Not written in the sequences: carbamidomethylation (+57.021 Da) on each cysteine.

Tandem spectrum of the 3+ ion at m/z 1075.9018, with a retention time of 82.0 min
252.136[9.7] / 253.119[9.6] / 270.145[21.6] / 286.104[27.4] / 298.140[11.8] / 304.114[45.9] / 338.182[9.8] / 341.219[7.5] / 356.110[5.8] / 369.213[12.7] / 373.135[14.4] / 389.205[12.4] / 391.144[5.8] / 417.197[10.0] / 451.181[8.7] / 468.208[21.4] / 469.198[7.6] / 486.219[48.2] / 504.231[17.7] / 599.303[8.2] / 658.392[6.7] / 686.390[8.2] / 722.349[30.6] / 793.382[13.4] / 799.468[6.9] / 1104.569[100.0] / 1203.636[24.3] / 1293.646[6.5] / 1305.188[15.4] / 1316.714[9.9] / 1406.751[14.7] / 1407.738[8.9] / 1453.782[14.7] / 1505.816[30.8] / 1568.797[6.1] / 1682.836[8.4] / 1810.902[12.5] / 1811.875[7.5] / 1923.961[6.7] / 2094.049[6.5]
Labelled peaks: [(338.18, "y2 +YR"), (722.35, "y6"), (793.38, "y7 +A"), (1104.57, "y10 +PTL"), (1203.64, "y11 +V"), (1316.71, "y12 +L"), (1453.78, "y13 +H"), (1568.80, "y14 +D"), (1682.84, "y15 +N"), (1810.90, "y16 +Q"), (1305.19, "y24++"), (304.11, "b3 +STD"), (417.20, "b4 +I"), (504.23, "b5 +S"), (286.10, "b3-H2O"), (486.22, "b5-H2O"), (599.30, "b6-H2O"), (389.21, "a4"), (252.14, "PTA-H2O internal"), (270.15, "PTA internal"), (369.21, "PTAV internal"), (451.18, "TGEY internal")]
Matches:
1. STDISIPTAVFGLIQNDHLVPTLAPTGEYR - 0.99
Calculated monoisotopic mass: 3224.6717 Da
Precursor error: +3.7 ppm
Backbone bonds with an ion: 14 of 29
Protein: Glutamine synthetase (SMACR_07837, A0A8S8ZSJ5)
Species: Sordaria macrospora
Neutral mass: 3224.684 Da

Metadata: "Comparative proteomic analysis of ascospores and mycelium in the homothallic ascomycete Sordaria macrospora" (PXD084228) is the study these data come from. Source organism: Sordaria macrospora. Conditions of this sample: genotype: wild type; medium: SWG medium. Digestion was done with trypsin. Which instrument and fragmentation? Q Exactive HF and HCD.